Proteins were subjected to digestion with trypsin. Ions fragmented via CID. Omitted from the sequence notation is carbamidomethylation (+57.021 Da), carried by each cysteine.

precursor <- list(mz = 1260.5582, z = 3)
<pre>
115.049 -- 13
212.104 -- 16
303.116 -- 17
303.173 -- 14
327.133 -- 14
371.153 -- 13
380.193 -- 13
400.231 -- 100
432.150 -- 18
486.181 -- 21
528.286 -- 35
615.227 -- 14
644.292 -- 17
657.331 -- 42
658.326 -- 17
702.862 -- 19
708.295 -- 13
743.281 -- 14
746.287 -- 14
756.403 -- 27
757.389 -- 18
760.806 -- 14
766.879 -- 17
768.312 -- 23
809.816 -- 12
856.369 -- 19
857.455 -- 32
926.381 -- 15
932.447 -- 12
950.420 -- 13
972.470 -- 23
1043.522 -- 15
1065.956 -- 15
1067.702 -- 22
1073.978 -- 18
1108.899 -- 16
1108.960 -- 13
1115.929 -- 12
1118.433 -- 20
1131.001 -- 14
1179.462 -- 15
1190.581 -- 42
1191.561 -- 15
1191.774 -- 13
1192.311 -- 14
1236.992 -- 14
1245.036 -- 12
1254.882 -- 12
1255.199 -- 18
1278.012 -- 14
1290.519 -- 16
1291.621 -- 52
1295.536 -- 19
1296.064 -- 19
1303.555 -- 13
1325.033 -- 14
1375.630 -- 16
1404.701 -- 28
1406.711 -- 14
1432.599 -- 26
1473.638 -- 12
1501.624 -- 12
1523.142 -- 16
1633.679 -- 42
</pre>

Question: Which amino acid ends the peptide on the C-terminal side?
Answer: That is arginine (R).

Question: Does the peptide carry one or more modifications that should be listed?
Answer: No, none to report.

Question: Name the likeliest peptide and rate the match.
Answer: {"AACEYILEHSEESNPADSDEQITFADTVEQPQR": 0.99}

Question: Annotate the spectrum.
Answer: 400.231 y3, 1291.621 y11, 1190.581 y10, 657.331 y5, 1633.679 b14, 528.286 y4, 857.455 y7, 1404.701 y12, 756.403 y6, 1432.599 b12, 972.470 y8, 486.181 int PADSD, 1295.536 b23 2+, 702.862 y12 2+, 432.150 b4, 1073.978 y19 2+, 303.116 b3, 766.879 y13 2+, 212.104 int NP, 1179.462 b21-H2O 2+, 1043.522 y9, 303.173 y2, 615.227 int PADSDE, 1131.001 y20 2+, 950.420 b8, 1303.555 b11, 708.295 b6, 380.193 int LEH, 371.153 int PADS, 1115.929 b20-NH3 2+, 1254.882 parent-NH3 3+, 932.447 y16 2+, 1501.624 b13-H2O, 1245.036 b22 2+

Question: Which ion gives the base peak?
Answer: At m/z 400.231: y3, corresponding to the last 3 residues (PQR), charge 1+.